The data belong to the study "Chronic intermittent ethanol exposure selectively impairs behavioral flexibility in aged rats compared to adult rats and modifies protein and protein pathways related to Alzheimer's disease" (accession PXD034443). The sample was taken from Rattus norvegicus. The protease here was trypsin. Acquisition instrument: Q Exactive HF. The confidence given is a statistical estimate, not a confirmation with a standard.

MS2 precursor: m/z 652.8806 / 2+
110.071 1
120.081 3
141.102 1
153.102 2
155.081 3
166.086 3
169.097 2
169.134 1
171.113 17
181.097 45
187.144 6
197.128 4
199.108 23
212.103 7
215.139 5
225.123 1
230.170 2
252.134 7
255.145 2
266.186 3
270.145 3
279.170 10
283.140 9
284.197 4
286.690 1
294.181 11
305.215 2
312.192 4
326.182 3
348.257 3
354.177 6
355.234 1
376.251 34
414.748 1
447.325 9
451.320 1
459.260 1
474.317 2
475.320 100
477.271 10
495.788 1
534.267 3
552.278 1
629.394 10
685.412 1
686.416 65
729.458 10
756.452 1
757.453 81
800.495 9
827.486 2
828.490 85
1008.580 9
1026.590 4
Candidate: (tmtpro)-AVPGGAAPTIF
Certainty: very high
Theoretical neutral mass: 1303.7461 Da
Explained intensity: 94%
Cleavages seen: 8 of 10
Measured neutral mass: 1303.747 Da
Order not fixed by the main ion series: P3-G4, P8-T9
Assignments: 475.320 is b2, 828.490 is b7, 757.453 is b6, 686.416 is b5, 181.097 is int. PT-H2O, 376.251 is b1, 199.108 is int. PT, 171.113 is int. PT-CO, 294.181 is int. PTI-H2O, 279.170 is y2, 729.458 is a6, 629.394 is b4, 477.271 is y4, 800.495 is a7, 1008.580 is b9-H2O, 283.140 is int. PGGA, 447.325 is a2, 252.134 is int. APT-H2O, 212.103 is int. PGG, 354.177 is int. PGGAA, 187.144 is int. TI-CO, 215.139 is int. TI, 312.192 is int. PTI, 197.128 is int. VP, 1026.590 is b9, 348.257 is a1, 166.086 is y1, 155.081 is int. PG, 270.145 is int. APT, 120.081 is imm F, 169.097 is int. AP, 305.215 is cleaved tag, 141.102 is int. AP-CO, 169.134 is int. VP-CO, 459.260 is y4-H2O